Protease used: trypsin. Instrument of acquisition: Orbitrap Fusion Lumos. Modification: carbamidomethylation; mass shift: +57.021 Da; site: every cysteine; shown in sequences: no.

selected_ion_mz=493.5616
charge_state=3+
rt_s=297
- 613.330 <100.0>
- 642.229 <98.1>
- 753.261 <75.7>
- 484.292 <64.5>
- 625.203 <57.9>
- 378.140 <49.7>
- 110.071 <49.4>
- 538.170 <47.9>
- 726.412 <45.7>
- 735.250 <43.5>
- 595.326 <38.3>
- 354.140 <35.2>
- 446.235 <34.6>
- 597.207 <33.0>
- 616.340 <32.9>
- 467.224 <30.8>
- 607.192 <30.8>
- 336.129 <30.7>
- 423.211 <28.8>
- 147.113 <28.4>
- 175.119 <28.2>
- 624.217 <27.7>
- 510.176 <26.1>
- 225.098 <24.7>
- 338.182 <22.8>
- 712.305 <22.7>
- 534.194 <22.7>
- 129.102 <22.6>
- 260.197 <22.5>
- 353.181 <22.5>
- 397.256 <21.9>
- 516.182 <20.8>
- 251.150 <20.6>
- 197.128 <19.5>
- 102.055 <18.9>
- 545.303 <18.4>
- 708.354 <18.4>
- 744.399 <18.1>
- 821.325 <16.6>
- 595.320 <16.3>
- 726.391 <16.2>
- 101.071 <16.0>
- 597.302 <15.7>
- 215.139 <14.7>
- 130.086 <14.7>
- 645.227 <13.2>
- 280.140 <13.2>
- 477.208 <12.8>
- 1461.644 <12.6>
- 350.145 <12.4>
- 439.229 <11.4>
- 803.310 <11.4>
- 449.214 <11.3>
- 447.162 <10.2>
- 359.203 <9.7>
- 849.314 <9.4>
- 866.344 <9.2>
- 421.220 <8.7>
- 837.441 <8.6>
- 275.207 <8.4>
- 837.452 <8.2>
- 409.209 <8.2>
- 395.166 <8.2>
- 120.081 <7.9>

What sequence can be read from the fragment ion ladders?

With m/z 493.5616 and charge 3+, the precursor has a neutral mass of 1477.663 Da.

y ladder as read from the C-terminus, with water plus a proton (19.018) as the base:
y1 147.113: +128.095 = K
y2 260.197: +113.084 = L/I
y3 397.256: +137.059 = H
y4 484.292: +87.036 = S
y5 613.330: +129.038 = E
y6 726.412: +113.082 = L/I
From the last y ion to the intact peptide (MH+): 752.26 = unidentified residues

For the b series, read from the N-terminus and start from a proton (1.007):
b? 378.140: +377.133 = unidentified residues
b? 538.170: +160.030 = C(+57.02)
b? 625.203: +87.033 = S
b? 753.261: +128.058 = Q
b? 866.344: +113.083 = L/I

Putting the steps together: (377.133 Da)CSQLESHLK. This is not a full sequence. L is written for L/I.

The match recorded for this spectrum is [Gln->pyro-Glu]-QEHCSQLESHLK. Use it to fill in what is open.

[Gln->pyro-Glu]-QEH accounts for the 377.133 gap (calc. 377.134).
Total: 1477.662 Da calculated, 1477.663 Da from the precursor.

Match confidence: 99%
Labelled peaks: 147.113 y1 | 260.197 y2 | 397.256 y3 | 484.292 y4 | 613.330 y5 | 726.412 y6 | 378.140 b3 | 538.170 b4 | 625.203 b5 | 753.261 b6 | 866.344 b7 | 129.102 y1-H2O | 130.086 y1-NH3 | 595.320 y5-H2O | 837.441 y7-NH3 | 607.192 b5-H2O | 735.250 b6-H2O | 849.314 b7-NH3 | 350.145 a3 | 510.176 a4 | 597.207 a5 | 225.098 int(SH) | 251.150 int(HL) | 336.129 int(ESH-H2O) | 338.182 int(SHL) | 354.140 int(ESH) | 467.224 int(LESH) | 101.071 Q immonium | 102.055 E immonium | 110.071 H immonium